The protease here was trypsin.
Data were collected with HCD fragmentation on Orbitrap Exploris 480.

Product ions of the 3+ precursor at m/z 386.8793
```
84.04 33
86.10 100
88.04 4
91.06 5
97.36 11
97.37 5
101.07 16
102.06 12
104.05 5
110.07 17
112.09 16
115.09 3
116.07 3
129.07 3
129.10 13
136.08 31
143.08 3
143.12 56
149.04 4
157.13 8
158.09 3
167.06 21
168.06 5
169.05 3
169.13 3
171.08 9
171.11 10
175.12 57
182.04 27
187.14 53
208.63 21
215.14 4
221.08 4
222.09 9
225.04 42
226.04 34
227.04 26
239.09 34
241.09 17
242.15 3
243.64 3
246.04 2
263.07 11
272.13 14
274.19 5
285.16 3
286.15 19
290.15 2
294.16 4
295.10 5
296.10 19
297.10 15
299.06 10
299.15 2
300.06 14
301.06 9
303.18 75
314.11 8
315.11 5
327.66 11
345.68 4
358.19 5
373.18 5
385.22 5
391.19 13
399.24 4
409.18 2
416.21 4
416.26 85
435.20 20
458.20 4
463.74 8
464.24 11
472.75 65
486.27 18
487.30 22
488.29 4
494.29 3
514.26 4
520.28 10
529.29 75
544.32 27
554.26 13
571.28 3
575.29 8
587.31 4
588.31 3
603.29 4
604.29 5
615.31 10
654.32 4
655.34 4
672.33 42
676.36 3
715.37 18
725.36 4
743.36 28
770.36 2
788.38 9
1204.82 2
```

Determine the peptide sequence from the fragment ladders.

The precursor at m/z 386.8793 with charge 3+ has a neutral mass of 1157.616 Da.

Start at 19.018 (water plus a proton) and follow the y series from the C-terminus:
y1 175.12: +156.10 = R
y2 303.18: +128.06 = Q
y3 416.26: +113.08 = L/I
y4 487.30: +71.04 = A
y5 544.32: +57.02 = G
y7 788.38: +244.06 = a gap that may be D + E (this step gives no order)
The gap from the last y ion to the whole peptide (MH+) is 370.24, which corresponds to residues not identified by this step

b series from the N-terminal end, starting value H+ (1.007):
b2 215.14: +214.13 = a gap that may be L/I + T (this step gives no order)
b4 486.27: +271.13 = a gap that may be D + R (this step gives no order)
b5 615.31: +129.04 = E
b6 672.33: +57.02 = G
b7 743.36: +71.03 = A
What is left from the last b ion to MH+ less water: 397.25 = residues not identified by this step

Between the cleavages of b 215.14 and y 788.38, by the precursor mass: 156.11 = R
Between the cleavages of b 486.27 and y 788.38, by the precursor mass: 115.02 = D

The steps fix [gap 214.13]RDEGALQR, where a mass stands for residues that they leave open. Each L may be isoleucine.

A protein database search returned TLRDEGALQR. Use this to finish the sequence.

214.13 Da is TL, whose residues add up to 214.132.
Total: 1157.615 Da calculated, 1157.616 Da from the precursor.

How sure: 99%
Matched peaks:
84.04 → E-H2O immonium
86.10 → L/I immonium
88.04 → D immonium
101.07 → Q immonium
102.06 → E immonium
112.09 → R-NH3 immonium
129.07 → GA internal
158.09 → y1-NH3
175.12 → y1
187.14 → a2
208.63 → y3²⁺
215.14 → b2
242.15 → LQ internal
243.64 → b4²⁺
286.15 → y2-NH3
299.15 → b5-H2O²⁺
303.18 → y2
327.66 → b6-H2O²⁺
385.22 → LRD internal
399.24 → y3-NH3
416.26 → y3
458.20 → RDEG internal
463.74 → y8-H2O²⁺
464.24 → y8-NH3²⁺
472.75 → y8²⁺
486.27 → b4
487.30 → y4
514.26 → LRDE internal
520.28 → y9-H2O²⁺
529.29 → y9²⁺
544.32 → y5
587.31 → a5
615.31 → b5
654.32 → b6-H2O
672.33 → b6
715.37 → a7
725.36 → b7-H2O
743.36 → b7
788.38 → y7
Probably co-isolated: DRYPAYTDR, charge 3, m/z 386.18; its peaks: b2 272.13, y2 290.15, y3 391.19, b3 435.20, y4 554.26, b5 603.29